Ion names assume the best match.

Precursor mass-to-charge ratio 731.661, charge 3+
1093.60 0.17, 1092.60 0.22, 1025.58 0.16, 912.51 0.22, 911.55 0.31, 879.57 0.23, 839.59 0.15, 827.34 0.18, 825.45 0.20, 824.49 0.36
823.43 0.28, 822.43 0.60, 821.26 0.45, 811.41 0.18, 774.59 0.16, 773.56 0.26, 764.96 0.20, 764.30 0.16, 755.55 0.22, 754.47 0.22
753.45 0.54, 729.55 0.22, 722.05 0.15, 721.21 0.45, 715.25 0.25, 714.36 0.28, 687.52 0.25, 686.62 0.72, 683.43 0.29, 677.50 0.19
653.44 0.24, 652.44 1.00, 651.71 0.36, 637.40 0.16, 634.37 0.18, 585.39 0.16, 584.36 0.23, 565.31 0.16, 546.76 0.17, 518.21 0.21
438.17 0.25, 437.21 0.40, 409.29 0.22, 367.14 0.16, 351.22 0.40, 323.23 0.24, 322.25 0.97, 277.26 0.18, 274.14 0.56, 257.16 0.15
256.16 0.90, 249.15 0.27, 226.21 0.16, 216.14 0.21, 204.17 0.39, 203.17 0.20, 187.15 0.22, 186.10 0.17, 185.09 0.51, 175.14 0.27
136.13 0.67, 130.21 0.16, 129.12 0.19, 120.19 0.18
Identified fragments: 175.14 y1 +R, 322.25 y2 +F, 584.36 y4 +FD, 683.43 y5 +V, 811.41 y6 +Q, 1092.60 y9 +GSH, 546.76 y9 2+, 651.71 y11 2+ +PL, 822.43 y14 2+ +SSS[Phospho], 203.17 b2 +DS, 274.14 b3 +A, 637.40 b6 +YIS, 686.62 y12-H3PO4 2+, 773.56 y14-H3PO4 2+, 911.55 y16-H3PO4 2+, 185.09 b2-H2O, 256.16 b3-H2O, 437.21 y3 or b4, 120.19 immonium F, 136.13 immonium Y, 1093.60 y9 M+1
Potential peptides: {"DSAYISSS[Phospho]PLGSHQVFDFR": "good, 90%"}
Modifications: phosphorylation on S8; Molecular formula: C94H138N25O34P; Theoretical neutral mass: 2191.9576 Da; Explained intensity: 43%; Bonds covered: 11 of 18; From protein: Protein TANC2 (TANC2, Q9HCD6)

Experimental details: This sample is of Homo sapiens origin. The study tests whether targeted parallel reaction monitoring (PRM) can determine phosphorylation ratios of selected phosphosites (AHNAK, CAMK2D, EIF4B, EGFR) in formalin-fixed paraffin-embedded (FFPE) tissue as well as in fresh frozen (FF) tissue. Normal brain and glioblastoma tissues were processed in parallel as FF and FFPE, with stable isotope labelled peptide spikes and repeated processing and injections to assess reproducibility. Sample conditions: material: fresh frozen brain tissue; clinical group: normal brain. Instrument for these spectra: Orbitrap Fusion Lumos. Fragments were measured at unit resolution, so match them within 0.5 m/z.